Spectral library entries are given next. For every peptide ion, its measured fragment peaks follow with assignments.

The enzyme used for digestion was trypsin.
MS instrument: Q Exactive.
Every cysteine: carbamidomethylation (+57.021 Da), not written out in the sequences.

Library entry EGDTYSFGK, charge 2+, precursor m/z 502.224
102.056 10 a1+
120.081 13 imm(F)
129.103 35 y1-H2O+
130.087 12 y1-NH3+
136.076 27 imm(Y)
141.066 9
143.118 100
144.066 3
147.113 25 y1+
159.076 8 a2+
167.082 4
169.061 16 b2-H2O+
171.077 10
171.113 17
186.124 10 y2-H2O+
187.072 21 b2+
189.087 7 int. DT-CO
204.135 53 y2+
207.113 10 int. SF-CO
217.082 9 int. DT
235.107 3 int. SF
237.123 8
248.161 13
268.129 7
284.088 7 b3-H2O+
286.141 32
335.192 9
349.112 3
351.203 24 y3+
367.125 11
385.137 13 b4-H2O+
414.234 7
432.246 49
438.236 33 y4+
545.330 3
546.329 8
601.298 10 y5+
702.347 5 y6+
830.463 3
831.465 17
Certainty: 99%